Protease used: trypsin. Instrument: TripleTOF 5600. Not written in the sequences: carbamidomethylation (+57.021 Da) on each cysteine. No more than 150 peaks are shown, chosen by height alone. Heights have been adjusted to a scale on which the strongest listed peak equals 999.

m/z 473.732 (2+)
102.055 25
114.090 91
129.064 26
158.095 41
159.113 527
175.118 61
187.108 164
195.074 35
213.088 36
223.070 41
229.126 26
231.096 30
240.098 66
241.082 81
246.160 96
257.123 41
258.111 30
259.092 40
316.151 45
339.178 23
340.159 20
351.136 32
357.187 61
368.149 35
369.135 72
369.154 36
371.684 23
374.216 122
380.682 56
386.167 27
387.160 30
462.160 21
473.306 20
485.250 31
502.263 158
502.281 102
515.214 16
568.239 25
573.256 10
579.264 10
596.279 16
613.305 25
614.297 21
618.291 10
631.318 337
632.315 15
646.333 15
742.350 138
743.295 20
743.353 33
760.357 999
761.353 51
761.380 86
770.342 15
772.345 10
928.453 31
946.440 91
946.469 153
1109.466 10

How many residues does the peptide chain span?
8 residues.

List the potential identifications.
SVEEQQAR
How sure: very high, 99%

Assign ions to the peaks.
{"760.357": "y6", "159.113": "a2", "631.318": "y5", "187.108": "b2", "742.350": "y6-H2O", "374.216": "y3", "502.281": "y4", "246.160": "y2", "241.082": "internal-EE-H2O", "240.098": "internal-EQ-H2O", "357.187": "y3-NH3", "175.118": "y1", "380.682": "y6 2+", "316.151": "b3", "257.123": "internal-QQ", "158.095": "y1-NH3", "259.092": "internal-EE", "743.353": "y6-H2O isotope", "485.250": "y4-NH3", "231.096": "internal-EE-CO", "258.111": "internal-EQ", "386.167": "internal-EQQ", "229.126": "y2-NH3", "102.055": "imm E", "613.305": "y5-H2O", "371.684": "y6-H2O 2+", "614.297": "y5-NH3", "515.214": "internal-EEQQ", "573.256": "b5", "772.345": "b7"}